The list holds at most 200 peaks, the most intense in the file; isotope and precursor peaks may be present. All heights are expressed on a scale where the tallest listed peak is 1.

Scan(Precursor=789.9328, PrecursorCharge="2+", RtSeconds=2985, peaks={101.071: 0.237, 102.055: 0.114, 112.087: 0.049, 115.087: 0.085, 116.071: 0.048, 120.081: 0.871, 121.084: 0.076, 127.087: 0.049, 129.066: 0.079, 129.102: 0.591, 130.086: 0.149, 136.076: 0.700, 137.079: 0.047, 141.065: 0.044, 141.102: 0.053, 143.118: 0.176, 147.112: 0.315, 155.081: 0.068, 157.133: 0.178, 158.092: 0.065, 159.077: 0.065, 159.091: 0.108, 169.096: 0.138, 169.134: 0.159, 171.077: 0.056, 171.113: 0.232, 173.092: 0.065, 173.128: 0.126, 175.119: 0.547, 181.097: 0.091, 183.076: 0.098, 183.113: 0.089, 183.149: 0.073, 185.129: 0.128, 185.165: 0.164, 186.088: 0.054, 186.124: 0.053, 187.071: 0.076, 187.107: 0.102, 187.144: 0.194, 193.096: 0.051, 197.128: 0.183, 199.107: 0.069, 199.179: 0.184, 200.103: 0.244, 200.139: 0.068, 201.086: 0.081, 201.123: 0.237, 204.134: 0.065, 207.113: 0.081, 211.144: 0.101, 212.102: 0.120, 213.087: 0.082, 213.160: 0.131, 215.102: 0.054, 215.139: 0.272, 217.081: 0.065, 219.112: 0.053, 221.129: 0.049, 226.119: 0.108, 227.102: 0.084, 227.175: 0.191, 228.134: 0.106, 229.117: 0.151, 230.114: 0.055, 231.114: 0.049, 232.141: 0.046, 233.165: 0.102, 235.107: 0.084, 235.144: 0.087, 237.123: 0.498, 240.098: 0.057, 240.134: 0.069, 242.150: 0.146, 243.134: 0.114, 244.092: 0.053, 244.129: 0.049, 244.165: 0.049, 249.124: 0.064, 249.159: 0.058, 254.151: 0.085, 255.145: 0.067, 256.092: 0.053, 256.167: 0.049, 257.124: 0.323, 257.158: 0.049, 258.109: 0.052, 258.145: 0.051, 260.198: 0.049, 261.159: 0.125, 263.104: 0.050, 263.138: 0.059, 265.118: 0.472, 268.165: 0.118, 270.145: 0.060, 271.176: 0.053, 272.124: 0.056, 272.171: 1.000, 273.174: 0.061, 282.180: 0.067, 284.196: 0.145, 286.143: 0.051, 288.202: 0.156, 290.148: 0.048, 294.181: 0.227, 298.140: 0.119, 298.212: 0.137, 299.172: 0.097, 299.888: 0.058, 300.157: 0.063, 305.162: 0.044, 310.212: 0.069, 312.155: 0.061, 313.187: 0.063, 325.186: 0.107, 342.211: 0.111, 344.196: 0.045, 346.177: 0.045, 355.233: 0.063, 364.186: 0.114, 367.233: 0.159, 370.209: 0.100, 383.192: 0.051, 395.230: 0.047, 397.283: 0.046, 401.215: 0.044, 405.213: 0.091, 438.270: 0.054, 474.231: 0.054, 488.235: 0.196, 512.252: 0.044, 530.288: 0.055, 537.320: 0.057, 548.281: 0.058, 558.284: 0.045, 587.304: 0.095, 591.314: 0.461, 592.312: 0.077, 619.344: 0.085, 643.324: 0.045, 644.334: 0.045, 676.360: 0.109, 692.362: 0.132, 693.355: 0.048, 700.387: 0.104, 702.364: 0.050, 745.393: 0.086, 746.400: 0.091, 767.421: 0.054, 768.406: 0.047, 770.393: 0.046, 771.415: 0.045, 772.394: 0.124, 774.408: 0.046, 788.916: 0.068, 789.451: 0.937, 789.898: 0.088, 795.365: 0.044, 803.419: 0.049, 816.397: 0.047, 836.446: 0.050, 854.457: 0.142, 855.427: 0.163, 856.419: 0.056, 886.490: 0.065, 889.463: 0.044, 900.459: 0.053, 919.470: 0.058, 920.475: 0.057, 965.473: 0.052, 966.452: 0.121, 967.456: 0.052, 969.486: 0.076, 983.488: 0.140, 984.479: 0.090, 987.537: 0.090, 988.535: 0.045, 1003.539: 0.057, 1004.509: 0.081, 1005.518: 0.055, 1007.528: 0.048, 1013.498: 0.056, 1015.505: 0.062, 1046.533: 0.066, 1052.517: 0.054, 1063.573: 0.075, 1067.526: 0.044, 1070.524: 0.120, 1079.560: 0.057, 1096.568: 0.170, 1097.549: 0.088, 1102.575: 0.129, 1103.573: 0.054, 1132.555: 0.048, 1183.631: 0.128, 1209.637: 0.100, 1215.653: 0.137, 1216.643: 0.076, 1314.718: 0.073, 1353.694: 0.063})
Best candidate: TYVLDTSVLLSDPR (0.90)
Modified residues: none
Calculated mass: 1577.8301 Da
Error: +13.3 ppm
Precursor neutral mass: 1577.851 Da
Interpreted peaks:
y2: 272.171
Imm-Y: 136.076
y1: 175.119
a2: 237.123
b2: 265.118
y11: 1215.653
y10: 1102.575
b3: 364.186
y6: 700.387
y5: 587.304
y9: 987.537
y12: 1314.718
y2-NH3: 255.145
y1-NH3: 158.092
y8: 886.490
y2 13C: 273.174
y4: 474.231
y10 13C: 1103.573
Imm-R-NH3: 112.087
b6: 693.355
Imm-Y 13C: 137.079
y9 13C: 988.535
b3-H2O: 346.177

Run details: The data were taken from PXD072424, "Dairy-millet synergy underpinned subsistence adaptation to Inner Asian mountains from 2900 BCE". Conditions of this sample: organism: Homo sapiens; material: dental calculus; extract: EDTA demineralization, FASP tryptic digest. Digestion enzyme: trypsin. The instrument used was Q Exactive HF.